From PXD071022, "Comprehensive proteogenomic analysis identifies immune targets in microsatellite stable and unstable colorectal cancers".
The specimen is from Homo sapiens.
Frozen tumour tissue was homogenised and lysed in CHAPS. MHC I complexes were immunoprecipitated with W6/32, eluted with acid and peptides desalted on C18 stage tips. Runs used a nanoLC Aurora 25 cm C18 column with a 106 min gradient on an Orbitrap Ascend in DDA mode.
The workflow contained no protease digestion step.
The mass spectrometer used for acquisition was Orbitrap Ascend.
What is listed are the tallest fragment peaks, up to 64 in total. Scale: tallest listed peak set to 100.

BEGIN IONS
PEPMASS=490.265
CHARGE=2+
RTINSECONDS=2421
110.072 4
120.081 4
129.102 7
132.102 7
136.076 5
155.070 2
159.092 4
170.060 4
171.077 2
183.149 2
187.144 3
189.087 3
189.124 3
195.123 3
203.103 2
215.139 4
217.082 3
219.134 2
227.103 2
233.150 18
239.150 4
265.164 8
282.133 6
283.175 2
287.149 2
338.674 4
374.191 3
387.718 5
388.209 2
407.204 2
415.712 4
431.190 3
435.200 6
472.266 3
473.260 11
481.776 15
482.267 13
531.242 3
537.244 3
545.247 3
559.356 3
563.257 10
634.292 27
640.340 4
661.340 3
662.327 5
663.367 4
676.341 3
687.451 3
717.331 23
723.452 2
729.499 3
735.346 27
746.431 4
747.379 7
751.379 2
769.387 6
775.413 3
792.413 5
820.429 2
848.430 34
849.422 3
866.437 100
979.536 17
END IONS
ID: IPEAHQATL
Certainty: fairly confident, 95%
Modifications: none; Molecular formula: C43H70N12O14; Calculated mass: 978.5134 Da; Share of listed intensity explained: 51%; Species: Homo sapiens; Residues whose order the peaks leave open: A4-Q6
Marked peaks: 110.072 = imm H; 132.102 = y1; 183.149 = a2; 215.139 = y2-H2O; 227.103 = internal-PE; 233.150 = y2; 338.674 = b6^2; 374.191 = b7^2; 415.712 = b8-H2O^2; 435.200 = internal-PEAH; 563.257 = internal-PEAHQ; 634.292 = internal-PEAHQA; 640.340 = y6; 676.341 = b6; 747.379 = b7; 751.379 = y7-H2O; 769.387 = y7; 820.429 = a8; 848.430 = b8; 866.437 = y8